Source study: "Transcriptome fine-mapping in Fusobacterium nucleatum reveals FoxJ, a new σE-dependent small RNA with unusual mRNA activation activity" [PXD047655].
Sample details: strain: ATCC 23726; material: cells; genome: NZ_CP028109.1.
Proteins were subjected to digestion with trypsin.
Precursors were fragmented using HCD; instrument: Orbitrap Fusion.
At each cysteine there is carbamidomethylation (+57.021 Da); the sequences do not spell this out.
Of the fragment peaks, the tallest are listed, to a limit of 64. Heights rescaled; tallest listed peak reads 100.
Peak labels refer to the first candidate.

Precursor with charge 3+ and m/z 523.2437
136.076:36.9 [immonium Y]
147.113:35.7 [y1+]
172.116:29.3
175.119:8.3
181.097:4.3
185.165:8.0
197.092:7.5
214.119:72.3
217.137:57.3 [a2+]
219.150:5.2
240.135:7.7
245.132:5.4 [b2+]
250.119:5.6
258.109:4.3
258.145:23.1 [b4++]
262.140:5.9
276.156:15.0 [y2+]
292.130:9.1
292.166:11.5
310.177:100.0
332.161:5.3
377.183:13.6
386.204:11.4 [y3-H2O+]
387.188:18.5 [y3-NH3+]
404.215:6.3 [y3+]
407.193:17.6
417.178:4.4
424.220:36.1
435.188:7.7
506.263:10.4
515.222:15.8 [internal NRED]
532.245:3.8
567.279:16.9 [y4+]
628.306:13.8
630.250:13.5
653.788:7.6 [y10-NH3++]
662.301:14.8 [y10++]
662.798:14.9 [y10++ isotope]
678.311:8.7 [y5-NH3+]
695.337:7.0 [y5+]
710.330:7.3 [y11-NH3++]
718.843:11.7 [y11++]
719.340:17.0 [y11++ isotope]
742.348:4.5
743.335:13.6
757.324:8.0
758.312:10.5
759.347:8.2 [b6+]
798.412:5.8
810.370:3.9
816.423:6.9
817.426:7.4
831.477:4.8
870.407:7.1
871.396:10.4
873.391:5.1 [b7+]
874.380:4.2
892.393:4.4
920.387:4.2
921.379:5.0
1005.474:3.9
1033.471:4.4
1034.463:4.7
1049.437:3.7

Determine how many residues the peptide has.
It contains 12 residues.

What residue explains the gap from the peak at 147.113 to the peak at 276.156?
For a gap of 129.043, the match is glutamate (E), with residue mass 129.043.

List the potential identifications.
1. MLNREDNQYQEK (secure, 99%)

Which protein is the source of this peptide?
Small ribosomal subunit protein uS5 (rpsE, Q8RIH3), residues 1 to 12.